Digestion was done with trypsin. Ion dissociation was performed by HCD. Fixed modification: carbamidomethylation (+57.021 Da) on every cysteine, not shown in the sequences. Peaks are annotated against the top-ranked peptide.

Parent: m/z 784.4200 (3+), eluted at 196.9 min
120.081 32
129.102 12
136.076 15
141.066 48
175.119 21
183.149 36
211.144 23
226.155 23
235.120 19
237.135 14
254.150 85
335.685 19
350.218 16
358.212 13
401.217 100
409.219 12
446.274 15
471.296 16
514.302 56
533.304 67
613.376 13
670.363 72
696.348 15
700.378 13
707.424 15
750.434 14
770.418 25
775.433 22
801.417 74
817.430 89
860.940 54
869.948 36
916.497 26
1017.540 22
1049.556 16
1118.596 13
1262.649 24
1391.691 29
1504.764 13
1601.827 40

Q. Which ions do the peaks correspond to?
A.
mz,ion
175.119,y1
446.274,y4
533.304,y5
670.363,y6
335.685,y6^2
817.430,y7
409.219,y7^2
916.497,y8
1017.540,y9
1118.596,y10
1262.649,y12
1391.691,y13
696.348,y13^2
1504.764,y14
1601.827,y15
801.417,y15^2
869.948,y16^2
1049.556,y19^2
141.066,b1
254.150,b2
401.217,b3
514.302,b4
613.376,b5
750.434,b6
860.940,y16-H2O^2
226.155,a2
183.149,PI-CO internal
211.144,PI internal
235.120,HP internal
237.135,VH internal
350.218,LVH internal
120.081,imm(F)

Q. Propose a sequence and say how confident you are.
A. [Carbamyl]-PLFLVHPIEGSTTVFHSLASR
How sure: 99%

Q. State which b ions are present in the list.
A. b1, b2, b3, b4, b5 and b6.